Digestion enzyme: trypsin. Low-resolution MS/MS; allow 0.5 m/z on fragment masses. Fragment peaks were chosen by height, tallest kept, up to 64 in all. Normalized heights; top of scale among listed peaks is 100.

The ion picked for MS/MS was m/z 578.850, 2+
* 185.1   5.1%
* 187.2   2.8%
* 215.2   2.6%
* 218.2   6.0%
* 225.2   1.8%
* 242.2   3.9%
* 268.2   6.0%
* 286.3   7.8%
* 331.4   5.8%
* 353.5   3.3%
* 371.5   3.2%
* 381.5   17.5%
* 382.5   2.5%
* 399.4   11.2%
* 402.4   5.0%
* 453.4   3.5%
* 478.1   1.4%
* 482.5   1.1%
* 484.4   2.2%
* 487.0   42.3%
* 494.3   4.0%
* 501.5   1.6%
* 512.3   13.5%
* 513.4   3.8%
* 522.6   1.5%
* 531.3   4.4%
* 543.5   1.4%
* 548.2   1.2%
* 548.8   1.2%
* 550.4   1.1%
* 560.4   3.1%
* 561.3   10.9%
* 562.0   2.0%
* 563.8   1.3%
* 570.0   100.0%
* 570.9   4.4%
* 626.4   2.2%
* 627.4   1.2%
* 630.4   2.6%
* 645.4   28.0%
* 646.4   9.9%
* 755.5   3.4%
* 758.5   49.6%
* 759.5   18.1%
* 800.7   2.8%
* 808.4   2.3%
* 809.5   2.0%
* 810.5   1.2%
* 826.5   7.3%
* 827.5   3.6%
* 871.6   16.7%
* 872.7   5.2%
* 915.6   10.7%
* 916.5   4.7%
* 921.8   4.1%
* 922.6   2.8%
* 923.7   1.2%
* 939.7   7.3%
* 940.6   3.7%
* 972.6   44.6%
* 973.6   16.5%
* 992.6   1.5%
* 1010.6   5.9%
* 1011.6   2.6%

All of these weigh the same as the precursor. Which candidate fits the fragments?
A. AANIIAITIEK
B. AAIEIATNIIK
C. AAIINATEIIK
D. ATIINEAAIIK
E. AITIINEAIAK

E = AITIINEAIAK. The b and y ion matches total 2 for A, 3 for B, 2 for C, 7 for D and 19 for E.

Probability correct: 0.99
Fragment ions:
precursor-18^2 570.0
y7 758.5
y9 972.6
y9^2 487.0
y6 645.4
y7 13C 759.5
y8 871.6
y9 13C 973.6
b5 512.3
b4 399.4
y6 13C 646.4
b3 286.3
b9 939.7
b8 826.5
y2 218.2
b3-18 268.2
b10 1010.6
y3 331.4
y8 13C 872.7
b2 185.1
y4 402.4
y5 531.3
b5-18 494.3
b9 13C 940.6
b8 13C 827.5
b7 755.5
b10 13C 1011.6
b8-18 808.4
a5 484.4
b6 626.4